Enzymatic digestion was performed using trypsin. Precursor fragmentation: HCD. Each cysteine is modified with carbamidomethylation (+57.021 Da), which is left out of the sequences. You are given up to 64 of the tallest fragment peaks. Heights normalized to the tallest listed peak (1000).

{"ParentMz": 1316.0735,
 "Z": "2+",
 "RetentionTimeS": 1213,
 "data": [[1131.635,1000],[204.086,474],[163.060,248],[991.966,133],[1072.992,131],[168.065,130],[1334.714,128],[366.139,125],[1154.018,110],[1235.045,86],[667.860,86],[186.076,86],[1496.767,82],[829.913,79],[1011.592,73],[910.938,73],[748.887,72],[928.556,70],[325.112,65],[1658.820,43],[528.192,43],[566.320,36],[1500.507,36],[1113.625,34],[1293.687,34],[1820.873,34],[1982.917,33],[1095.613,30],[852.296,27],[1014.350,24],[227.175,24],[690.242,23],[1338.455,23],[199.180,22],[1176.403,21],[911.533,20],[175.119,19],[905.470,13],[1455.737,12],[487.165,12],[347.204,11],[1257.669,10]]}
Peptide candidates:
- IILN(HexNAc2Hex8)QTAR, fairly high
Modifications: an N-glycan of composition HexNAc2Hex8 on N4 | Chemical formula: C104H179N15O62 | Theoretical neutral mass: 2630.1315 Da | Cleavages seen: 3 of 7 | Neutral mass: 2630.132 Da | Order not shown by the fragments: L3-Q5, T6-A7
Peaks accounted for:
y1 175.119
y3 347.204
b2 227.175
a2 199.180
oxonium HexNAc-2H2O 168.065
oxonium HexNAc-H2O 186.076
oxonium HexNAc 204.086
oxonium HexHexNAc 366.139
oxonium Hex2HexNAc 528.192
Y1(2+) 566.320
Y2(2+) 667.860
Y3(2+) 748.887
Y4(2+) 829.913
Y5(2+) 910.938
Y0 928.556
Y1 1131.635
Y2 1334.714
Y3 1496.767
Y4 1658.820
Y5 1820.873